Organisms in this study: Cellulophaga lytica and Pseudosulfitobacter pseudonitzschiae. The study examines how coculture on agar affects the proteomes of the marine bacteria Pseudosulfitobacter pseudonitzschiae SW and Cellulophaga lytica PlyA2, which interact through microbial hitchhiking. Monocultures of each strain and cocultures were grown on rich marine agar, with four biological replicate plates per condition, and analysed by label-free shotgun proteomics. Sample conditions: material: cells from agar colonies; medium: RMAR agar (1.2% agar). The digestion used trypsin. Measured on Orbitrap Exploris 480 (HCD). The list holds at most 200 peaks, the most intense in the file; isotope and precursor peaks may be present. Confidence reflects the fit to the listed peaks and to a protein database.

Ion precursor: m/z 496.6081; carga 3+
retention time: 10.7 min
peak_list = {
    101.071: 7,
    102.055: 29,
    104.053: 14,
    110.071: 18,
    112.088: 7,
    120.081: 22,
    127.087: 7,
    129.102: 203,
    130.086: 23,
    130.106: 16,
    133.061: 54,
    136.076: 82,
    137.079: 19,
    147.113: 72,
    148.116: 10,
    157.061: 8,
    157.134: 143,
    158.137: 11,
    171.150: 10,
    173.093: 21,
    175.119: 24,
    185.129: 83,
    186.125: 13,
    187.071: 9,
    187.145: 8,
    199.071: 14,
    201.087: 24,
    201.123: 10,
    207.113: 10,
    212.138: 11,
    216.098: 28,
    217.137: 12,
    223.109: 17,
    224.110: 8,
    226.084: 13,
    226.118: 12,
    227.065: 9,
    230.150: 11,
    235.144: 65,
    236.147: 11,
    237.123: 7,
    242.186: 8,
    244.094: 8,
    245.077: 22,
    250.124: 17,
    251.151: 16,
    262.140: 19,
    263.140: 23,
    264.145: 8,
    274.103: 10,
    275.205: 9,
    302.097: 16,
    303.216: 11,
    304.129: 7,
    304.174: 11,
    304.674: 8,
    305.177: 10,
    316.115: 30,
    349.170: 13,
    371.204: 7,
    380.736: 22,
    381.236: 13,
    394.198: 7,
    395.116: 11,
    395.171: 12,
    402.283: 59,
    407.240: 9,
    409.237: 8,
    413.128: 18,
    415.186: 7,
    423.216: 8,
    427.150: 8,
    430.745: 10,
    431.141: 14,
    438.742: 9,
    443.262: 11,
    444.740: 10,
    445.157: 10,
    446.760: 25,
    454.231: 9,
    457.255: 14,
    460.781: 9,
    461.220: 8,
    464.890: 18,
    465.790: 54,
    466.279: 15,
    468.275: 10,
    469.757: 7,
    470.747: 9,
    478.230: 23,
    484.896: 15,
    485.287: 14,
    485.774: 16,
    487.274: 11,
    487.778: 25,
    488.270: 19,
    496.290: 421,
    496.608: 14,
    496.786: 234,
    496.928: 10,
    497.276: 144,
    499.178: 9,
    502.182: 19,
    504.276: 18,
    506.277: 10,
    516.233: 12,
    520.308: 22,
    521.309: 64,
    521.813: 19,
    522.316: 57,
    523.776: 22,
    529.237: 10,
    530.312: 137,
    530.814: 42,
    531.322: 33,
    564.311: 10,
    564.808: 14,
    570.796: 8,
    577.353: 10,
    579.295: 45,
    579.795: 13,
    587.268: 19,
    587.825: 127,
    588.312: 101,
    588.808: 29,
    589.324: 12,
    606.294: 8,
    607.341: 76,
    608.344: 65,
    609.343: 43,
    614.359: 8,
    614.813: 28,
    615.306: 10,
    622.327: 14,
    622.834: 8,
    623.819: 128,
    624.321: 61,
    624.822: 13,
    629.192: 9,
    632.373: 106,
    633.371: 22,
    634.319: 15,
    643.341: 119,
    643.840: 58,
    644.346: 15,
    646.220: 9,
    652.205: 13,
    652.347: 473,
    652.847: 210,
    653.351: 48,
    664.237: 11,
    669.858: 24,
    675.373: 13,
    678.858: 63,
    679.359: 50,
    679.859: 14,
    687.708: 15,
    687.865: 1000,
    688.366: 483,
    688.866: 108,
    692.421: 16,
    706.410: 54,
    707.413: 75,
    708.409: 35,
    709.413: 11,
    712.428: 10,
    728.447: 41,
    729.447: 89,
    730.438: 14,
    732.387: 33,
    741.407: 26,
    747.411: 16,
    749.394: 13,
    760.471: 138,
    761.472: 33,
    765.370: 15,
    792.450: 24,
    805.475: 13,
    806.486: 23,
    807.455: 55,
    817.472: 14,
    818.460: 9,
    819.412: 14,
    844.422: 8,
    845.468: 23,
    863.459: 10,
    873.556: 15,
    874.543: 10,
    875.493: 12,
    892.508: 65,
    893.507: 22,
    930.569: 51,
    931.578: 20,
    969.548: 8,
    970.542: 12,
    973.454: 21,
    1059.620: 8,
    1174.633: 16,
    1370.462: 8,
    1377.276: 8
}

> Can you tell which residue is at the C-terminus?
Lysine, symbol K.

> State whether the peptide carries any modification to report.
Nope.

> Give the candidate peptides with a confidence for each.
1. IAEDEGIKTEVRK (confident)

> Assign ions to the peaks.
imm. E 102.055, imm. R-NH3 112.088, y(1)-H2O+ 129.102, y(1)-NH3+ 130.086, y(1)-H2O+ 13C 130.106, y(1)+ 147.113, y(1)+ 13C 148.116, a(2)+ 157.134, a(2)+ 13C 158.137, internal-AE-CO 173.093, b(2)+ 185.129, internal-EG 187.071, internal-AE 201.087, internal-KT-H2O 212.138, internal-ED-H2O 227.065, internal-KT 230.150, internal-IK 242.186, internal-ED 245.077, internal-DEG 302.097, y(2)+ 303.216, internal-AED 316.115, y(6)++ 380.736, y(6)++ 13C 381.236, y(3)+ 402.283, internal-DEGI 415.186, internal-EDEG 431.141, internal-AEDE 445.157, y(8)++ 465.790, precursor+++ 496.608, y(9)-H2O++ 521.309, y(9)-H2O++ 13C 521.813, y(9)++ 530.312, y(9)++ 13C 530.814, y(10)++ 587.825, y(5)-H2O+ 614.359, y(5)+ 632.373, y(11)-H2O++ 643.341, y(11)-H2O++ 13C 643.840, y(11)-H2O++ 13C2 644.346, y(11)++ 652.347, y(11)++ 13C 652.847, y(11)++ 13C2 653.351, y(12)-H2O++ 678.858, y(12)-H2O++ 13C 679.359, y(12)-H2O++ 13C2 679.859, y(12)++ 687.865, y(12)++ 13C 688.366, y(12)++ 13C2 688.866, y(6)+ 760.471, y(6)+ 13C 761.472, y(7)+ 873.556, y(8)+ 930.569, y(8)+ 13C 931.578, y(9)+ 1059.620, y(10)+ 1174.633
Another precursor seems to contribute: NEDGTYVVSGSTKK (3+, m/z 495.58): b(2)+ 244.094, y(2)+ 275.205, y(5)+ 520.308, y(6)+ 607.341, y(7)+ 706.410, y(8)+ 805.475